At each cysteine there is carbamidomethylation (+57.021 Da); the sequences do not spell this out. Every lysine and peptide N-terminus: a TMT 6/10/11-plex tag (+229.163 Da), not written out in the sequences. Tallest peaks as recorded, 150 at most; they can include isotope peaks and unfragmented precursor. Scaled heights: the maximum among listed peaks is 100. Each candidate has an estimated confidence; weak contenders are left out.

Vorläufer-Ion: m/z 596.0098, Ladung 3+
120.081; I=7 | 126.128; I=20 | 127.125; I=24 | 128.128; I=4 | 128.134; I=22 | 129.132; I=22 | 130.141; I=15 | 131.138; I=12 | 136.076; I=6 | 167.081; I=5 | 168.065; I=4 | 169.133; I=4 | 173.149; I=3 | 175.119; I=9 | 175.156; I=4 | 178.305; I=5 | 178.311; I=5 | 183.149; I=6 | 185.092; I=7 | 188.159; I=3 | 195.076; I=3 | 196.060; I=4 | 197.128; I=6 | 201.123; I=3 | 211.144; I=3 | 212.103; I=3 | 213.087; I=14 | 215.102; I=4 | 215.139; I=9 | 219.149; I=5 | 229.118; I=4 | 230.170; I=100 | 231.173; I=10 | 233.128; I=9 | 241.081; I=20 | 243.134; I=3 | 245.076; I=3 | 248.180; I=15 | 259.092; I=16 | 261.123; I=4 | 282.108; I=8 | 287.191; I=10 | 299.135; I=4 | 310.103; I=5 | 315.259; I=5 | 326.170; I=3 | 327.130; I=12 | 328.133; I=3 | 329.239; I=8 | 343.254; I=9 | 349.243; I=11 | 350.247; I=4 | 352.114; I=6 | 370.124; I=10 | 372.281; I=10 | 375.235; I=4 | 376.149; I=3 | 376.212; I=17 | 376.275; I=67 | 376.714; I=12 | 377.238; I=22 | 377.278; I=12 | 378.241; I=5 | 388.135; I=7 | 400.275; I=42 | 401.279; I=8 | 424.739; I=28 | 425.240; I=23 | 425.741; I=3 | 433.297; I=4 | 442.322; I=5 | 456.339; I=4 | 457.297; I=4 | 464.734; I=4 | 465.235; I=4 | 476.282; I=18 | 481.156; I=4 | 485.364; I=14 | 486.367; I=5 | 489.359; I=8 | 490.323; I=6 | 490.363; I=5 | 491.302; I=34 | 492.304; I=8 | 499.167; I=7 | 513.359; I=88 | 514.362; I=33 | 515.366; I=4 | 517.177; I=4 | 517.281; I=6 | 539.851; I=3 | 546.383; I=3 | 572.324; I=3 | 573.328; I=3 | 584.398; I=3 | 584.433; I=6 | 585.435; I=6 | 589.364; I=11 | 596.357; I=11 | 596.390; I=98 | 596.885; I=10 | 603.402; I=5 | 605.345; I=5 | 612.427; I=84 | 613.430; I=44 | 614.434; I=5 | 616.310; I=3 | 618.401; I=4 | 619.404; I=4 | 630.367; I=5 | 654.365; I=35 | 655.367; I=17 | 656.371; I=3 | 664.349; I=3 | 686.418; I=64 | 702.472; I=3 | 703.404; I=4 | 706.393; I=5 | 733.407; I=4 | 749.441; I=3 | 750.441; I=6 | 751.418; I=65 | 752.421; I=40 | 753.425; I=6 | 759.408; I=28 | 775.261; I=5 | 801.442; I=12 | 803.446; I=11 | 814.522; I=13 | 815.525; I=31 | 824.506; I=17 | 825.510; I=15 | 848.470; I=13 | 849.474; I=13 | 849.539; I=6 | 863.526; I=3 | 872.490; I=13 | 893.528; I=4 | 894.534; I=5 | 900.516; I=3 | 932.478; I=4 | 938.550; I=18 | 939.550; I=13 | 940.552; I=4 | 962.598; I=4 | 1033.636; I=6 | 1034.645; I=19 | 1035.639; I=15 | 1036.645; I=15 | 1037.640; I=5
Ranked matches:
1. GLIVPDNPPYDK: 99%
Molecular formula: C77[13C]8H134N16[15N]2O23; Theoretical neutral mass: 1785.0078 Da; Precursor mass error: -0.1 ppm; Bonds covered: 10 of 11; Source protein: Ubiquitin-conjugating enzyme E2 L3 (Ube2l3, P68037); Position in protein: 37-48; Peptide ends: one end was not made by the enzyme
Matched peaks: 126.128 = reporter, 127.125 = reporter, 128.128 = reporter, 128.134 = reporter, 129.132 = reporter, 130.141 = reporter, 131.138 = reporter, 136.076 = Y immonium, 169.133 = VP-CO internal, 185.092 = PD-CO internal, 197.128 = VP internal, 212.103 = NP internal, 213.087 = PD internal, 230.170 = whole tag, 231.173 = whole tag isotope, 233.128 = PY-CO internal, 261.123 = PY internal, 287.191 = b1, 327.130 = PDN internal, 328.133 = PDN internal isotope, 372.281 = a2, 376.149 = PYD internal, 376.212 = y4++, 376.275 = y1, 376.714 = y4++ isotope, 377.278 = y1 isotope, 400.275 = b2, 401.279 = b2 isotope, 424.739 = y5++, 425.240 = IVPD internal, 485.364 = a3, 486.367 = a3 isotope, 491.302 = y2, 492.304 = y2 isotope, 513.359 = b3, 514.362 = b3 isotope, 515.366 = b3 2nd isotope, 584.433 = a4, 612.427 = b4, 613.430 = b4 isotope, 614.434 = b4 2nd isotope, 654.365 = y3, 655.367 = y3 isotope, 656.371 = y3 2nd isotope, 733.407 = y4-H2O, 751.418 = y4, 752.421 = y4 isotope, 753.425 = y4 2nd isotope, 824.506 = b6, 825.510 = b6 isotope, 848.470 = y5, 849.474 = y5 isotope, 938.550 = b7, 939.550 = b7 isotope, 940.552 = b7 2nd isotope

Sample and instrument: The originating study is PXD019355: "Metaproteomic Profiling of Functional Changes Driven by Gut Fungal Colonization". The origin of the sample is Mus musculus. Cleaved with trypsin. Fragment spectra were generated by HCD and measured on Orbitrap Fusion Lumos.